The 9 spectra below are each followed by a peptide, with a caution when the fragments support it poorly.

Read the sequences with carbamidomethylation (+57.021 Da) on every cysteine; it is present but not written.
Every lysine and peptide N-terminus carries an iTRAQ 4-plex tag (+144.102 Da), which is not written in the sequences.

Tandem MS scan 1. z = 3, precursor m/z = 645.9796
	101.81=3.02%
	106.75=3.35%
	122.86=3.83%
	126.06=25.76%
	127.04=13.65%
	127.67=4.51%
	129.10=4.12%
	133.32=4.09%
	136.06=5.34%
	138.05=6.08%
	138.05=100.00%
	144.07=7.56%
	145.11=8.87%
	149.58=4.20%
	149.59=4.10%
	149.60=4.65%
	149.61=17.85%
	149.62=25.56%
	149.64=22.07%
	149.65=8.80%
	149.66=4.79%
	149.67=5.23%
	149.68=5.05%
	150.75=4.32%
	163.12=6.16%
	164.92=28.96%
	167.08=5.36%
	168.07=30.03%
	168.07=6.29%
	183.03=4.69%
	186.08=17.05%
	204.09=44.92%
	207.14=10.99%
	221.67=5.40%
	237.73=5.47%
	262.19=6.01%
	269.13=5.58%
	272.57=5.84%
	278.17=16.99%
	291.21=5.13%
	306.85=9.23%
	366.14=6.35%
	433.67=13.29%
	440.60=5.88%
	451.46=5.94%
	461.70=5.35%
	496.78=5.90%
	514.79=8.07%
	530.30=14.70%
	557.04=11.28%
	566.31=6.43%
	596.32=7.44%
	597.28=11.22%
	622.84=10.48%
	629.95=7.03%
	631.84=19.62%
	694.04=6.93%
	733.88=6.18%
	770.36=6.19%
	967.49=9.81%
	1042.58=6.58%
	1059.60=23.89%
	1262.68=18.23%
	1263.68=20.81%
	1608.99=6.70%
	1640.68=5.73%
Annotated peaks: none made
First choice: no peptide assigned
Measured neutral mass: 1934.917 Da

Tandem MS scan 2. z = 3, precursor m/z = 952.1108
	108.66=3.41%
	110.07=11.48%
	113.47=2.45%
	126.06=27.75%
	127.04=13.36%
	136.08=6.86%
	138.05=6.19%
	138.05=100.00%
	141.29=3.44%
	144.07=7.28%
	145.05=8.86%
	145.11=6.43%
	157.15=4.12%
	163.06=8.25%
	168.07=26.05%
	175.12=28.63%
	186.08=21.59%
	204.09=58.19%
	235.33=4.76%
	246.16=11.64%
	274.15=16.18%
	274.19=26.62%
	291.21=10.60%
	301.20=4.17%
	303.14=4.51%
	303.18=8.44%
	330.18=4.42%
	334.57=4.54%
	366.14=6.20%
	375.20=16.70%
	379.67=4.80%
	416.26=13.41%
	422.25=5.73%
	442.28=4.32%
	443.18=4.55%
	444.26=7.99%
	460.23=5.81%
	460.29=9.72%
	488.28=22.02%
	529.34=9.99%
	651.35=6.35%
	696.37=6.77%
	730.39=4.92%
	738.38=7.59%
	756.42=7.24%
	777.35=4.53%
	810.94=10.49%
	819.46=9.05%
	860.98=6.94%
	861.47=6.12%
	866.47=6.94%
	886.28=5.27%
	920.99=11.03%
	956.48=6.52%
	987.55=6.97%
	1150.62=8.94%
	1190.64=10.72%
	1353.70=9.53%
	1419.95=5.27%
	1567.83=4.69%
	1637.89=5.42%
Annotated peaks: 175.12 [y_1], 303.18 [y_2], 416.26 [y_3], 529.34 [y_4], 987.55 [y_9], 1150.62 [y_10], 274.15 [b_1], 375.20 [b_2], 488.28 [b_3], 651.35 [b_4], 738.38 [b_5], 246.16 [a_1], 460.29 [a_3], 138.05 [HexNAc fragment oxonium], 144.07 [HexNAc fragment oxonium], 168.07 [HexNAc-2H2O oxonium], 186.08 [HexNAc-H2O oxonium], 204.09 [HexNAc oxonium], 366.14 [HexHexNAc oxonium], 819.46 [Y0++], 920.99 [Y1++], 1637.89 [Y0], 136.08 [imm Y], 145.11 [intact tag]
First choice: ETLYSN[Glycan:HexNAc2Hex5]GSLLIQR
Match probability: 0.90
Mods: an N-glycan of composition HexNAc2Hex5 on N6
Calculated mass: 2853.3135 Da
Intensity explained: 60%
Cleavages seen: 9 of 12
Measured neutral mass: 2853.311 Da
Order not shown by the fragments: N6-L9

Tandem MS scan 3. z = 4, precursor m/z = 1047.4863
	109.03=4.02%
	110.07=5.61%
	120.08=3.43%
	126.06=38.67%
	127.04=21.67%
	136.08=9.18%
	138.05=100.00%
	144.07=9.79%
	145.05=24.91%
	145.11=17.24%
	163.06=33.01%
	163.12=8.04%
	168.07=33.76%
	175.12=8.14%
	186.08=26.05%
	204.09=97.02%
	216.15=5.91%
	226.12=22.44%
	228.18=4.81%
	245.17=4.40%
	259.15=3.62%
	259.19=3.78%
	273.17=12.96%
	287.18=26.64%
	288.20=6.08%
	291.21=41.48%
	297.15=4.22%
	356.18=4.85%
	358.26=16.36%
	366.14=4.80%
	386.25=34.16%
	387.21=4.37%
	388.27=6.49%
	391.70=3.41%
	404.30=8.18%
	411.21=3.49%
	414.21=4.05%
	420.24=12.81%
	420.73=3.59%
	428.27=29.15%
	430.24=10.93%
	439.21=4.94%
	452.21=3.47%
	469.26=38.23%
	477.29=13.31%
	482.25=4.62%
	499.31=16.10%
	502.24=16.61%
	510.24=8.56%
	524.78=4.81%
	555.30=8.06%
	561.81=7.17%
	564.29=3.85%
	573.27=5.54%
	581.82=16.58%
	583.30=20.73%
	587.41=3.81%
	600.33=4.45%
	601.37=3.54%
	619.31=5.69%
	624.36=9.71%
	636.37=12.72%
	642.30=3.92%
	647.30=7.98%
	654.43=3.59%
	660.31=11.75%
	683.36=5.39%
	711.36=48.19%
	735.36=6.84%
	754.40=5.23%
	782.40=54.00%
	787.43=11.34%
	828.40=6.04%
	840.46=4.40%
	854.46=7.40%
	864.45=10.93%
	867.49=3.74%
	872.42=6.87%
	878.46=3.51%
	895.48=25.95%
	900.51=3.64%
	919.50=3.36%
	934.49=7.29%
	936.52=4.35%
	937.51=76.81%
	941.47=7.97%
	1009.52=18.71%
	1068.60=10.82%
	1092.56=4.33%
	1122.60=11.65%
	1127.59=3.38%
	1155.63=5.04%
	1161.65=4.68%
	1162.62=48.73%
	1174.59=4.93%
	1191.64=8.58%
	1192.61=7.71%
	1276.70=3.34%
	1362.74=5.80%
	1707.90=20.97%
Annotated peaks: none made
First choice: unassigned
Measured neutral mass: 4185.916 Da

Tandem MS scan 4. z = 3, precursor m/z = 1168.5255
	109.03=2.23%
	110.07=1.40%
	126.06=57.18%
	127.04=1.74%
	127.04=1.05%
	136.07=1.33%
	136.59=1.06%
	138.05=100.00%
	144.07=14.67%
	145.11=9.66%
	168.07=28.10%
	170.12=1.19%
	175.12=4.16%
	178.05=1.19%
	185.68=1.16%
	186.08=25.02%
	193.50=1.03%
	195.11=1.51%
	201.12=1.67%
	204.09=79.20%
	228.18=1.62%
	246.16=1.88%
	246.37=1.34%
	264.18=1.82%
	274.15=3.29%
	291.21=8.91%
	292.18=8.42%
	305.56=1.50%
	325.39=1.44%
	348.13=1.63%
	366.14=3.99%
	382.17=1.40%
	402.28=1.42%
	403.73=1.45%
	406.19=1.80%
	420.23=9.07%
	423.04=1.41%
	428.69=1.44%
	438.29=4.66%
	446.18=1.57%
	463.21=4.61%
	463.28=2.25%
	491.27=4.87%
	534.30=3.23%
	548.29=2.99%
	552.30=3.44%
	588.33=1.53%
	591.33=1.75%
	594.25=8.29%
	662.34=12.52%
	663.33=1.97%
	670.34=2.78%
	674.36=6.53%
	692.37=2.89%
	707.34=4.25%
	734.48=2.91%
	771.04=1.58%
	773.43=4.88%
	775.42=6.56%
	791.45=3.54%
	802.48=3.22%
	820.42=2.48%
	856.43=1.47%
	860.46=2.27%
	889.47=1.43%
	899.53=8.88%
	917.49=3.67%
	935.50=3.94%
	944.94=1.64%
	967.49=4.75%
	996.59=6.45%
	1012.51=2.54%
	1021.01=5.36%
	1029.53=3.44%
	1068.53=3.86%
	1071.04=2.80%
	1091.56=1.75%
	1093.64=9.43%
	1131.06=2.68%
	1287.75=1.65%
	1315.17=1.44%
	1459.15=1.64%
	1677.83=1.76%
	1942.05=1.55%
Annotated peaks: 175.12 [y_1], 246.16 [y_2], 406.19 [y_3], 463.21 [y_4], 594.25 [y_5], 707.34 [y_6], 820.42 [y_7], 967.49 [y_8], 1068.53 [y_9], 292.18 [b_1], 420.23 [b_2], 491.27 [b_3], 548.29 [b_4], 662.34 [b_5], 775.42 [b_6], 889.47 [b_7], 1091.56 [b_9], 446.18 [y_4-NH3], 264.18 [a_1], 463.28 [a_3], 138.05 [HexNAc fragment oxonium], 144.07 [HexNAc fragment oxonium], 168.07 [HexNAc-2H2O oxonium], 186.08 [HexNAc-H2O oxonium], 204.09 [HexNAc oxonium], 366.14 [HexHexNAc oxonium], 1029.53 [Y0++], 1131.06 [Y1++], 145.11 [intact tag]
First choice: FQAGNLNTTFLIMGCAR, glycosylated (about 1445 Da of glycan, composition uncertain), taking the precursor as the M+1 isotope peak
Match probability: 0.90
Measured neutral mass: 3502.555 Da

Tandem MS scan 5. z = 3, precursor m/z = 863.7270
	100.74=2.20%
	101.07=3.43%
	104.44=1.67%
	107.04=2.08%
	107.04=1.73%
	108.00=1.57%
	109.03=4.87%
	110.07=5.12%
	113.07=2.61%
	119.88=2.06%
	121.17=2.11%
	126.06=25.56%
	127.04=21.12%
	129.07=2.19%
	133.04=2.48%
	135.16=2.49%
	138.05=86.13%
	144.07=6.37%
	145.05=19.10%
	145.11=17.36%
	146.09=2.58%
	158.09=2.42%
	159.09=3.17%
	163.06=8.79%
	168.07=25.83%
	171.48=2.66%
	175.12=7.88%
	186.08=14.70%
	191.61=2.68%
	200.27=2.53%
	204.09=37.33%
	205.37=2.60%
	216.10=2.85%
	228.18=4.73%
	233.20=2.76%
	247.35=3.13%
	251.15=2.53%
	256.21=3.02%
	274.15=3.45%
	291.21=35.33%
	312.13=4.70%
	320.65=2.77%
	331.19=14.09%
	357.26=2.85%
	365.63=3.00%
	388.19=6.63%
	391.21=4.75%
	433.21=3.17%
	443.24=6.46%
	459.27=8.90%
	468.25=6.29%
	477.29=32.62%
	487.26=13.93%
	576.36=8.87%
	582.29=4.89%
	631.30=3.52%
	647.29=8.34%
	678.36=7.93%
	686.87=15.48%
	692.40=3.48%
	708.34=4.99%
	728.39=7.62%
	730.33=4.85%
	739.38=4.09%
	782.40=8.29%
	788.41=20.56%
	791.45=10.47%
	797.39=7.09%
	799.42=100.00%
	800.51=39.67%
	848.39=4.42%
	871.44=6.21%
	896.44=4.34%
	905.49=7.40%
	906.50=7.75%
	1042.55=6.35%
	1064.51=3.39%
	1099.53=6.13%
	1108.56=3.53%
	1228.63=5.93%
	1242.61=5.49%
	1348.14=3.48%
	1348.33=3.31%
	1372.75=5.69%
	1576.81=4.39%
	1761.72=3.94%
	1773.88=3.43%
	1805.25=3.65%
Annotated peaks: 291.21 [y_1], 477.29 [y_2], 576.36 [y_3], 791.45 [y_6], 905.49 [y_7], 1042.55 [y_8], 331.19 [b_1], 468.25 [b_2], 582.29 [b_3], 797.39 [b_6], 896.44 [b_7], 708.34 [b_5-H2O], 1064.51 [b_8-H2O], 138.05 [HexNAc fragment oxonium], 144.07 [HexNAc fragment oxonium], 168.07 [HexNAc-2H2O oxonium], 186.08 [HexNAc-H2O oxonium], 204.09 [HexNAc oxonium], 686.87 [Y0++], 788.41 [Y1++], 1372.75 [Y0], 216.10 [int. GSA], 110.07 [imm H], 159.09 [imm W], 145.11 [intact tag], 906.50 [y_7 isotope]
First choice: WHN[Glycan:HexNAc2Hex5]GSAVWK
Match probability: 0.90
Mods: an N-glycan of composition HexNAc2Hex5 on N3
Calculated mass: 2588.1520 Da
Intensity explained: 47%
Cleavages seen: 6 of 8
Measured neutral mass: 2588.159 Da
Order not shown by the fragments: G4-A6

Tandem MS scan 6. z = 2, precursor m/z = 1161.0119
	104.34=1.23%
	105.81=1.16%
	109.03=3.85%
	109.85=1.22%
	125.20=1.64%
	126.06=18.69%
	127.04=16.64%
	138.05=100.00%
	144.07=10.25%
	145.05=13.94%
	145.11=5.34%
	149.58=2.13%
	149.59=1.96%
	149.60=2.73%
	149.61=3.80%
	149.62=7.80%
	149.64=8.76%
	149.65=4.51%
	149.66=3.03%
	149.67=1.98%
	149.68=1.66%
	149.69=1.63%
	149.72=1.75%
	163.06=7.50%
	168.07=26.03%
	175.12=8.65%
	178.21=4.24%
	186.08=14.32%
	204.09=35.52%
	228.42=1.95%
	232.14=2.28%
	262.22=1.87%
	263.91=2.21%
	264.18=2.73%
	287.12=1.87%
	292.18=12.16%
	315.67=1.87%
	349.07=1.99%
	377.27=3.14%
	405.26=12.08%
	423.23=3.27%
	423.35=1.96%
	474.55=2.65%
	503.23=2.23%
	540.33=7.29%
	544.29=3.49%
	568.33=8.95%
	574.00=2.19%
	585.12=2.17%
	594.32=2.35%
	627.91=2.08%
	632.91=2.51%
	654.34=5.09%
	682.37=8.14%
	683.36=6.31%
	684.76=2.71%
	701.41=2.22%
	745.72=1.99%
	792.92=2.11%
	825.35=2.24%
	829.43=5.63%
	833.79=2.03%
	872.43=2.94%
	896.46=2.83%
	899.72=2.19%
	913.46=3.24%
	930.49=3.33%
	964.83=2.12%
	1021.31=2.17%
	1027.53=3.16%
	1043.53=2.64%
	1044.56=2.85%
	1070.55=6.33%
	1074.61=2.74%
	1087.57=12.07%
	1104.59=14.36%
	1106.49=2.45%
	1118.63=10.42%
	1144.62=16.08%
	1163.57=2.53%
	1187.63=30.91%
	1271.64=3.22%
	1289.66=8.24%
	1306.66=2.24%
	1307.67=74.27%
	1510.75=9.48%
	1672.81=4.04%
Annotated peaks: 175.12 [y_1], 423.23 [y_3], 292.18 [b_1], 405.26 [b_2], 568.33 [b_3], 682.37 [b_4], 829.43 [b_5], 930.49 [b_6], 913.46 [b_6-NH3], 264.18 [a_1], 377.27 [a_2], 540.33 [a_3], 138.05 [HexNAc fragment oxonium], 144.07 [HexNAc fragment oxonium], 168.07 [HexNAc-2H2O oxonium], 186.08 [HexNAc-H2O oxonium], 204.09 [HexNAc oxonium], 654.34 [Y1++], 1104.59 [Y0], 1307.67 [Y1], 1510.75 [Y2], 1672.81 [Y3], 145.11 [intact tag]
First choice: FLYN[Glycan:HexNAc2Hex5]FTR
Match probability: 0.90
Mods: an N-glycan of composition HexNAc2Hex5 on N4
Calculated mass: 2320.0114 Da
Intensity explained: 57%
Cleavages seen: 6 of 6
Measured neutral mass: 2320.009 Da
Order not shown by the fragments: none

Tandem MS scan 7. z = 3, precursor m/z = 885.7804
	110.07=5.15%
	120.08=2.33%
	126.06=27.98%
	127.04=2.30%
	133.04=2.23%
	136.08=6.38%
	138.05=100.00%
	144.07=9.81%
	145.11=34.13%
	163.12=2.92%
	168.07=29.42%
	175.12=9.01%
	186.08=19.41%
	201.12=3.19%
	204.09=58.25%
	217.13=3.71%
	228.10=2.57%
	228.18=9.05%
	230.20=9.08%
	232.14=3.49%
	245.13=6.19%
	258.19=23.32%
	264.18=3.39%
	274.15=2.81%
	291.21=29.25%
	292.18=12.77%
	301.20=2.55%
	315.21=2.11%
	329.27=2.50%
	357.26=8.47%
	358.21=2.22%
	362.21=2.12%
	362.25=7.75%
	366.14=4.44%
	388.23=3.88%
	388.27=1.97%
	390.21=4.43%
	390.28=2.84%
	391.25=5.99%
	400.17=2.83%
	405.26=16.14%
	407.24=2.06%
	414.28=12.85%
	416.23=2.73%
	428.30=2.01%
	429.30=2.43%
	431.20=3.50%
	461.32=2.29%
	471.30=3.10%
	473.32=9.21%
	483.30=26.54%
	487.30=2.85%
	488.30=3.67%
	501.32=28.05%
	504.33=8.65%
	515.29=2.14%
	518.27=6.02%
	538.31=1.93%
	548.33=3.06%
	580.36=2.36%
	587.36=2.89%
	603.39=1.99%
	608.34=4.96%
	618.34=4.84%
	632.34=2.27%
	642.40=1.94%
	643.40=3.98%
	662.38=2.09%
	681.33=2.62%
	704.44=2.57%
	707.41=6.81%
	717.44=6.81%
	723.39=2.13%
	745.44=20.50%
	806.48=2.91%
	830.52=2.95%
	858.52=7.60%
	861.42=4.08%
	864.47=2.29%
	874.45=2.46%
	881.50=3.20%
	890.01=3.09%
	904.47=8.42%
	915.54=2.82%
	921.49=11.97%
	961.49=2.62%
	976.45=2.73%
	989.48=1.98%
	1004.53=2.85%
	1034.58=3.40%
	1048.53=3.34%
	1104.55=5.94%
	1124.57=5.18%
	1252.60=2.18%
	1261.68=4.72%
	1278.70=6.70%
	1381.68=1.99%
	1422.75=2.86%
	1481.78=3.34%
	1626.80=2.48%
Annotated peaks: none made
First choice: none found
Measured neutral mass: 2654.319 Da

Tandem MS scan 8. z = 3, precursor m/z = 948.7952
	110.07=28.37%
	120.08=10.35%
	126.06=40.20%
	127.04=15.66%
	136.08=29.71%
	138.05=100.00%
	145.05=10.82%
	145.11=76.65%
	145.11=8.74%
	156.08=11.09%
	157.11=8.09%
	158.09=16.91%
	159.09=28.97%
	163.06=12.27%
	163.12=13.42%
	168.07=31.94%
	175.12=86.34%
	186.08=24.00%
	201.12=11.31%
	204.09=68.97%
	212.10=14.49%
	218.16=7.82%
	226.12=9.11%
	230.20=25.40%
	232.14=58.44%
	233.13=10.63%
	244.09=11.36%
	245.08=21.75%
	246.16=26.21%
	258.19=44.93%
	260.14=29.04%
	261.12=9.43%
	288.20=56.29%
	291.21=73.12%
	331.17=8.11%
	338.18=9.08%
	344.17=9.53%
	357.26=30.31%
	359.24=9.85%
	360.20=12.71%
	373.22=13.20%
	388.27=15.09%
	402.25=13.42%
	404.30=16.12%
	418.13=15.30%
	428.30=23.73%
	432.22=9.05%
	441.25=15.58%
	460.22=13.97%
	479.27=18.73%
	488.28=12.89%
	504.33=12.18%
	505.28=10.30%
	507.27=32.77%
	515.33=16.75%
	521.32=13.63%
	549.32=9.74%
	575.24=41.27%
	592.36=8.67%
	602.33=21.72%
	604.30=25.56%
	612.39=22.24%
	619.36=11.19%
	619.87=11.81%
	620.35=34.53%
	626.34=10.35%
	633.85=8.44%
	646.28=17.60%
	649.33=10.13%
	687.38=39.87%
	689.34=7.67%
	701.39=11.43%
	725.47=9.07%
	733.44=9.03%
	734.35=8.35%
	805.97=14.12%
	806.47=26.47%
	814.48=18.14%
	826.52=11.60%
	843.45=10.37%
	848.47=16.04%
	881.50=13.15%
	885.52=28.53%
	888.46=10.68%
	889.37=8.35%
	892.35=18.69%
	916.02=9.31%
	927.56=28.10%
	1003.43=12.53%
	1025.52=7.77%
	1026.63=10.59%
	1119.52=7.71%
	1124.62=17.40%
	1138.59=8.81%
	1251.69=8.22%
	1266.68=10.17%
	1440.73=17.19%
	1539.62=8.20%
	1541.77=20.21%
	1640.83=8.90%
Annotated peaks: 175.12 [y_1], 288.20 [y_2], 515.33 [y_4], 612.39 [y_5], 725.47 [y_6], 826.52 [y_7], 927.56 [y_8], 1026.63 [y_9], 246.16 [b_1], 359.24 [b_2], 488.28 [b_3], 602.33 [b_4], 701.39 [b_5], 157.11 [y_1-H2O], 158.09 [y_1-NH3], 1251.69 [y_11-H2O], 218.16 [a_1], 138.05 [HexNAc fragment oxonium], 168.07 [HexNAc-2H2O oxonium], 186.08 [HexNAc-H2O oxonium], 204.09 [HexNAc oxonium], 814.48 [Y0++], 916.02 [Y1++], 145.11 [intact tag]
First choice: TLEN[Glycan:HexNAc2Hex5]VTTLPNILR
Match probability: 0.90
Mods: an N-glycan of composition HexNAc2Hex5 on N4
Calculated mass: 2843.3655 Da
Intensity explained: 34%
Cleavages seen: 11 of 12
Measured neutral mass: 2843.364 Da
Order not shown by the fragments: N10-I11

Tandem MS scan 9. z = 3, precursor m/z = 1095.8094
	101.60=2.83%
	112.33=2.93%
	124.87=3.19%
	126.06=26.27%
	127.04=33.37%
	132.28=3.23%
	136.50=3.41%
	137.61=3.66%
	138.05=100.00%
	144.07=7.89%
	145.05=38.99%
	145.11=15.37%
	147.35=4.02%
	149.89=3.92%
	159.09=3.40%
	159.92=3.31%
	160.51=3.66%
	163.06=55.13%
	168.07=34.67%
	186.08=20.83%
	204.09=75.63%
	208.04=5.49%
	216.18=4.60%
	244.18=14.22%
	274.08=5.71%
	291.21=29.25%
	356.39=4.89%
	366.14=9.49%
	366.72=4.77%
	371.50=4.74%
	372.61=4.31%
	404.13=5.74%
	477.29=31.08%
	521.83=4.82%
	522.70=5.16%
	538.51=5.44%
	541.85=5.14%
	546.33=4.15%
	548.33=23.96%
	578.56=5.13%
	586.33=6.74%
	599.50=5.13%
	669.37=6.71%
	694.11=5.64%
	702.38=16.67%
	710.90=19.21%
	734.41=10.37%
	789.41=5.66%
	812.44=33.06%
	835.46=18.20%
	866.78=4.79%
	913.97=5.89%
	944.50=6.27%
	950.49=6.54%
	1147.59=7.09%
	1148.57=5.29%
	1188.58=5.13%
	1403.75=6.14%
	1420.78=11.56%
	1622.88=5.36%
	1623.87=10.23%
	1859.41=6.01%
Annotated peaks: 291.21 [y_1], 477.29 [y_2], 548.33 [y_3], 734.41 [y_4], 835.46 [y_5], 950.49 [y_6], 244.18 [b_1], 586.33 [b_4], 944.50 [b_7], 669.37 [b_5-H2O], 216.18 [a_1], 138.05 [HexNAc fragment oxonium], 144.07 [HexNAc fragment oxonium], 168.07 [HexNAc-2H2O oxonium], 186.08 [HexNAc-H2O oxonium], 204.09 [HexNAc oxonium], 366.14 [HexHexNAc oxonium], 710.90 [Y0++], 812.44 [Y1++], 1420.78 [Y0], 1623.87 [Y1], 159.09 [imm W], 145.11 [intact tag]
First choice: VIN[Glycan:HexNAc2Hex9]DTWAWK
Match probability: 0.90
Mods: an N-glycan of composition HexNAc2Hex9 on N3
Calculated mass: 3284.4096 Da
Intensity explained: 60%
Cleavages seen: 7 of 8
Measured neutral mass: 3284.406 Da
Order not shown by the fragments: I2-N3

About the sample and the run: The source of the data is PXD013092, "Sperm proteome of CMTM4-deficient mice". The sample was prepared from Mus musculus. Recorded for this sample: material: sperm; itraq mix: Cmtm4 knockout and wild type. Peptides were produced with trypsin as the protease. What were the spectra measured on? Q Exactive.